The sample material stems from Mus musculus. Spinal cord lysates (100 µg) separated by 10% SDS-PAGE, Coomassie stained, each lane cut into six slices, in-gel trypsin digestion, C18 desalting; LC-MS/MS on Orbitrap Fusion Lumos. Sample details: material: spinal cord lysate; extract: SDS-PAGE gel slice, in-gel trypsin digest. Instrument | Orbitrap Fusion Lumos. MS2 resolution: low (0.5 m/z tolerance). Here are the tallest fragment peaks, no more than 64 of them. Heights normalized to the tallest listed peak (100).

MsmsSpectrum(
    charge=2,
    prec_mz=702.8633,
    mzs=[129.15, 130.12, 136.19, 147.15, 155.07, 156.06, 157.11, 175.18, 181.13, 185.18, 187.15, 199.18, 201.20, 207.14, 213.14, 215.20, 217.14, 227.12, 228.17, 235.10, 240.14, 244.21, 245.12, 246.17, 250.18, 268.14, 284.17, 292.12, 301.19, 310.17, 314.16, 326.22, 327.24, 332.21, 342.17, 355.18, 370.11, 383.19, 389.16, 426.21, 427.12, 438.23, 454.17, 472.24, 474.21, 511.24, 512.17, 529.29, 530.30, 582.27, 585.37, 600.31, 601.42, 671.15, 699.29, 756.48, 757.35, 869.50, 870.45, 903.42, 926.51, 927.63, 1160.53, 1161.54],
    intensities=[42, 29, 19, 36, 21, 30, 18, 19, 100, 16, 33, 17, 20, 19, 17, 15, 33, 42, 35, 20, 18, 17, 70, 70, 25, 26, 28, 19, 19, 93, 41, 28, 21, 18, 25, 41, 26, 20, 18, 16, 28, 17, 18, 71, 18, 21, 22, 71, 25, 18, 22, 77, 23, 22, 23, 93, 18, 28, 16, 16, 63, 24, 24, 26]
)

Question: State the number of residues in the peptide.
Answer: Number of residues: 14.

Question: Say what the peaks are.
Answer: 147.15 y1 +K; 472.24 y4 +PEV; 529.29 y5 +G; 600.31 y6 +A; 699.29 y7 +V; 756.48 y8 +G; 869.50 y9 +I; 926.51 y10 +G; 1160.53 y12 +SF; 245.12 b2 +M(+15.99)P; 332.21 b3 +S; 129.15 y1-H2O; 511.24 y5-H2O; 582.27 y6-H2O; 227.12 b2-H2O; 314.16 b3-H2O; 217.14 a2; 530.30 y5 13C; 601.42 y6 13C; 757.35 y8 13C; 870.45 y9 13C; 927.63 y10 13C

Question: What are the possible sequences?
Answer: M(+15.99)PSFGIGVAGPEVK
Probability correct: 0.99
Not ruled out: none found